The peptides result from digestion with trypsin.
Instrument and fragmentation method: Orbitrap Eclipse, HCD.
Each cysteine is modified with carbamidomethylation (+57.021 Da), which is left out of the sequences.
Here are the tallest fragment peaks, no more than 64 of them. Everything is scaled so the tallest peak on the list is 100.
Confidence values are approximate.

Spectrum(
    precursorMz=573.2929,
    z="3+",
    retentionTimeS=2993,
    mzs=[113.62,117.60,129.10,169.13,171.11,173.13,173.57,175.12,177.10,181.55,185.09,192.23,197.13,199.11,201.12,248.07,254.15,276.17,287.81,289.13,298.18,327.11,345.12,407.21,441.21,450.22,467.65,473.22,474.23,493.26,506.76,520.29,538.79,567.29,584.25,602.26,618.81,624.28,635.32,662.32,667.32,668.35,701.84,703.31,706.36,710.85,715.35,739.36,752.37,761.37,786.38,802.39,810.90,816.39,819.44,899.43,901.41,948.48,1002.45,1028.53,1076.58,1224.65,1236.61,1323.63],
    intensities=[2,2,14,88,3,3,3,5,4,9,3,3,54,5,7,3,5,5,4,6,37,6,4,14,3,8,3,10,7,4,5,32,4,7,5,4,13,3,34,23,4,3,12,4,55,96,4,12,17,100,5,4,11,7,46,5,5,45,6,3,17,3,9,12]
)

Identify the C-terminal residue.
R, that is, arginine.

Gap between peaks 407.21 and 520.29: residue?
Gap: 113.08 | Match: leucine or isoleucine (L/I) | Residue mass: 113.08

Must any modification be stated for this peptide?
None to report.

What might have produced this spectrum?
PVTPSCKELADLMTR
Confidence: very high
Lower-ranked matches: none

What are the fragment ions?
761.37 -> y13++; 710.85 -> y12++; 169.13 -> a2+; 706.36 -> y6+; 197.13 -> b2+; 819.44 -> y7+; 948.48 -> y8+; 298.18 -> b3+; 635.32 -> y5+; 520.29 -> y4+; 662.32 -> y11++; 1076.58 -> y9+; 752.37 -> b7-H2O+; 407.21 -> y3+; 618.81 -> y10++; 1323.63 -> y11+; 701.84 -> y12-H2O++; 810.90 -> y14++; 473.22 -> int. PSCK; 1236.61 -> y10+; 450.22 -> b8++; 201.12 -> int. VT; 567.29 -> precursor-H2O+++; 289.13 -> int. CK; 327.11 -> int. PSC-H2O; 199.11 -> int. TP; 506.76 -> b9++; 175.12 -> y1+; 276.17 -> y2+; 899.43 -> b8+; 345.12 -> int. PSC; 538.79 -> y9++; 802.39 -> y14-NH3++; 602.26 -> int. PSCKE; 171.11 -> int. TP-CO; 624.28 -> b6-H2O+; 185.09 -> int. PS; 248.07 -> int. SC; 441.21 -> b8-H2O++; 173.13 -> int. VT-CO